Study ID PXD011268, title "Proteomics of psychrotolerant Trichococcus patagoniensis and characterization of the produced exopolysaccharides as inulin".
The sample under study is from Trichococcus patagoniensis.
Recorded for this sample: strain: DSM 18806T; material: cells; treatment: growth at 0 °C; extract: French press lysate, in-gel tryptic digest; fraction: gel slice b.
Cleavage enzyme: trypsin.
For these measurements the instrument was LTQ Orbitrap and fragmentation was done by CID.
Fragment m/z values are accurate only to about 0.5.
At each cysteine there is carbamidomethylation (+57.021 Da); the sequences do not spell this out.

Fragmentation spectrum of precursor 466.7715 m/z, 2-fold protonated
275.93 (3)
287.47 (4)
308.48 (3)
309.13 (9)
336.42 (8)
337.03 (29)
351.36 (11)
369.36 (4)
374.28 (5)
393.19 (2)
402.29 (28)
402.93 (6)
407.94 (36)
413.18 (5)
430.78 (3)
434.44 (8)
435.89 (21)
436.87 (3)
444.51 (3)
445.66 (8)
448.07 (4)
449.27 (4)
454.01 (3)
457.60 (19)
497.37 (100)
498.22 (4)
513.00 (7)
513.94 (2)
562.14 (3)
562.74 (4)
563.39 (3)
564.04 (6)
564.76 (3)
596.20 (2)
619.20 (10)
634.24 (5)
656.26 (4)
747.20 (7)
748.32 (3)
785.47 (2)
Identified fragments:
497.37 → y4
596.20 → y5
337.03 → b4
435.89 → b5
309.13 → a4
457.60 → precursor-H2O²⁺
436.87 → b5 iso1
498.22 → y4 iso1
Candidate peptides: {"(-17.03)-QGPAVPPRK": "moderate"}
Observed mass: 931.528 Da